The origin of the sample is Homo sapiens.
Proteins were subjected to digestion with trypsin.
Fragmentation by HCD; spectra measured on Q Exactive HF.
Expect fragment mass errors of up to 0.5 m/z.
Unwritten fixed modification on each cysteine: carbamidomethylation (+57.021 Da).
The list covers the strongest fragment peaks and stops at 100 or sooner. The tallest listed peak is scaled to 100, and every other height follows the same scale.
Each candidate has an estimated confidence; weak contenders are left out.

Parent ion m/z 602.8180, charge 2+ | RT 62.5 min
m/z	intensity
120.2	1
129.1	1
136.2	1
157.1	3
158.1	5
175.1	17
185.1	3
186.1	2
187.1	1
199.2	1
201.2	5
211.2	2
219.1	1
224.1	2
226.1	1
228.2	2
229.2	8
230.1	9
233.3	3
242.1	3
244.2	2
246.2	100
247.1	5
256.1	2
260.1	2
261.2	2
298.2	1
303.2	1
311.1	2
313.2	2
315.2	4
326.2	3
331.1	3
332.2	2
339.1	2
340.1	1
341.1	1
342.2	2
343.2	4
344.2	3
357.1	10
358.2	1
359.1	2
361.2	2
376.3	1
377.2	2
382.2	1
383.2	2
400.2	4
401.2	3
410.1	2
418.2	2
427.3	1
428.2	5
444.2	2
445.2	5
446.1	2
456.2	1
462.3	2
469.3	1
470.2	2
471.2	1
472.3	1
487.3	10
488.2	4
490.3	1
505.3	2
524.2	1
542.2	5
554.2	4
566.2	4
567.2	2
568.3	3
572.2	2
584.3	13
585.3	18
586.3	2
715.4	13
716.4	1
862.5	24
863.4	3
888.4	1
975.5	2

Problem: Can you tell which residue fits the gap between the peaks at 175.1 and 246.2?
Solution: The gap equals 71.1 and corresponds to alanine (A), which has a residue mass of 71.0.

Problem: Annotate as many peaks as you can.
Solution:
ion	m/z
y1	175.1
y2	246.2
y4	487.3
y6	715.4
y7	862.5
b3	230.1
b4	343.2
y1-H2O	157.1
y1-NH3	158.1
y2-NH3	229.2
y4-NH3	470.2
y5-H2O	584.3
a4	315.2
b6-H2O or y5-NH3	585.3
y4 M+1	488.2
y6 M+1	716.4
y7 M+1	863.4

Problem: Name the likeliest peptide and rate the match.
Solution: GGDIFLDQLAR, probability 0.90

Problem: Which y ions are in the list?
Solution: y1, y2, y4, y6 and y7.

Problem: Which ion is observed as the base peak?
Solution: Identity of m/z 246.2: y2 - the last 2 residues (AR), charge 1+.